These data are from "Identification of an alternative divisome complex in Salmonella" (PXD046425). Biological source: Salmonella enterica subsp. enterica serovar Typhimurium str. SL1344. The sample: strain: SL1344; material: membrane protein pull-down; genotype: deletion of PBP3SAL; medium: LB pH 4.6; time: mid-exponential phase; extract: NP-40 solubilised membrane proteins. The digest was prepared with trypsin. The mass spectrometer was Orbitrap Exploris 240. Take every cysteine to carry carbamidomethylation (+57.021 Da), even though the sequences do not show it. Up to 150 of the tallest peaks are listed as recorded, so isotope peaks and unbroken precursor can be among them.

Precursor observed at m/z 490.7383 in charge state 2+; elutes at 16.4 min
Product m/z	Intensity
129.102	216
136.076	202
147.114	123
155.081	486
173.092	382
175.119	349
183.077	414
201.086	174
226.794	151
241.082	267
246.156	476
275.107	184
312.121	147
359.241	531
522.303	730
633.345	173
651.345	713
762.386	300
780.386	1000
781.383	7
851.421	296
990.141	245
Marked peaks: y1 +R = 175.12 | y2 +A = 246.16 | y3 +I = 359.24 | y4 +Y = 522.30 | y5 +E = 651.35 | y6 +E = 780.39 | y7 +A = 851.42 | b2 +EA = 201.09 | y6-18 = 762.39 | b2-18 = 183.08 | b3-18 = 312.12 | a2 = 173.09 | imm(Y) = 136.08 | y6 13C = 781.38
Sequence: EAEEYIAR
Chance of being right: 0.99
Mods: none | Molecular formula: C42H65N11O16 | Calculated mass: 979.4611 Da | Precursor error: +1.0 ppm | Bonds covered: 7 of 7 | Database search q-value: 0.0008 | Neutral mass: 979.462 Da